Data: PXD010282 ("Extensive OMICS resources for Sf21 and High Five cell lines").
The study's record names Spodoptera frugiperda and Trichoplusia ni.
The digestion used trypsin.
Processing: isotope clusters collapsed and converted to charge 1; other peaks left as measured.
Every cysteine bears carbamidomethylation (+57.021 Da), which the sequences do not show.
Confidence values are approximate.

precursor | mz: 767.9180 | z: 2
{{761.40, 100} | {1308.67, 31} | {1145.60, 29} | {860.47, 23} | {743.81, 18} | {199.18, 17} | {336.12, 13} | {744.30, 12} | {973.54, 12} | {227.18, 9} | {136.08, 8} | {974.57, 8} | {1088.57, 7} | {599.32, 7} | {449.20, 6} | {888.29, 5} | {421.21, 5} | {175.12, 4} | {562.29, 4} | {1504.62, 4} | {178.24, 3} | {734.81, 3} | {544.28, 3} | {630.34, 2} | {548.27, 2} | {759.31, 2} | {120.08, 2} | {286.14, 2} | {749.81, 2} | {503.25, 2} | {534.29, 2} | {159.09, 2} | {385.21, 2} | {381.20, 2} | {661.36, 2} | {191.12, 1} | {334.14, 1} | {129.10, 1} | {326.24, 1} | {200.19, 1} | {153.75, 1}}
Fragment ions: y1 +R at 175.12, y7 at 761.40, y7^2+ at 381.20, y8 +V at 860.47, y9 +L at 973.54, y10 +D at 1088.57, y11 +G at 1145.60, y12 +Y at 1308.67, b2 +LL at 227.18, b5 +YGD at 562.29, b5-H2O at 544.28, a2 at 199.18, a5 at 534.29, internal-GDL at 286.14, internal-YGD at 336.12, internal-GDLV at 385.21, internal-LYGD at 449.20, immonium Y at 136.08
Rank 1: LLYGDLVPSTGMIR - confident
Modified residues: none
Formula: C69H115N17O20S
Cleavages seen: 7 of 13